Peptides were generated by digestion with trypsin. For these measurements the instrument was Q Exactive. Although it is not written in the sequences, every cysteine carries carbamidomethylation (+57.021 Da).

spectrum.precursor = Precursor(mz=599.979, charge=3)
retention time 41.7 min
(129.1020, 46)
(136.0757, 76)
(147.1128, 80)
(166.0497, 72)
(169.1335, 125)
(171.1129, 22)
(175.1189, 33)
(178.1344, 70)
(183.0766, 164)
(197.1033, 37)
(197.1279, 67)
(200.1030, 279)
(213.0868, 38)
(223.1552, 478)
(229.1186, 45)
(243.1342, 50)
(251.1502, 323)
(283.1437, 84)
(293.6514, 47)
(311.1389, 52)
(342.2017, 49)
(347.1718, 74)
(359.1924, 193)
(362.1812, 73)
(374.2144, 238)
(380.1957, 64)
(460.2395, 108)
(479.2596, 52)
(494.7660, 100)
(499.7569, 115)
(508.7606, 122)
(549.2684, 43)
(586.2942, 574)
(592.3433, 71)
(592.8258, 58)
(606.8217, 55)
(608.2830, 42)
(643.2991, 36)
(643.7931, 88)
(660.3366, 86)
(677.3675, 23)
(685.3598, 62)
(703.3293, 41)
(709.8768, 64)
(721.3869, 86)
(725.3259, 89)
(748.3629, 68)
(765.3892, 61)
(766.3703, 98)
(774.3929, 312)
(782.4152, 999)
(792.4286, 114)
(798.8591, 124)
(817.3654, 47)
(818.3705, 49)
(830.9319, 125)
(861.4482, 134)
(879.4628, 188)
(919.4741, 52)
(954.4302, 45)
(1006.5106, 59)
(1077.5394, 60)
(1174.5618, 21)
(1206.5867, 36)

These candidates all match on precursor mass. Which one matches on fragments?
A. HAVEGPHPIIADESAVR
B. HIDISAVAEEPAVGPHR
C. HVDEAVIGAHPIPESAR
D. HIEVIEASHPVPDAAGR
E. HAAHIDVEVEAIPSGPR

D: HIEVIEASHPVPDAAGR. Matching the b and y ions to the spectrum gives 2 for A, 6 for B, 2 for C, 24 for D and 2 for E.

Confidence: secure
Fragment ions:
ion	m/z
int(PV-CO)	169.1335
y1	175.1189
int(PV)	197.1279
int(AAG)	200.1030
int(PD)	213.0868
a2	223.1552
int(EV)	229.1186
int(IE)	243.1342
b2	251.1502
y6++	293.6514
int(IEV)	342.2017
b3-H2O	362.1812
y4	374.2144
b3	380.1957
y9++	460.2395
b4	479.2596
b9-H2O++	499.7569
b9++	508.7606
y6	586.2942
b5	592.3433
b11++	606.8217
y13++	660.3366
y7	685.3598
y14++	709.8768
b6	721.3869
y8-NH3	765.3892
y15++	774.3929
y8	782.4152
b7	792.4286
y16++	830.9319
b8-H2O	861.4482
b8	879.4628
y9	919.4741
y10	1006.5106
y11	1077.5394
y12	1206.5867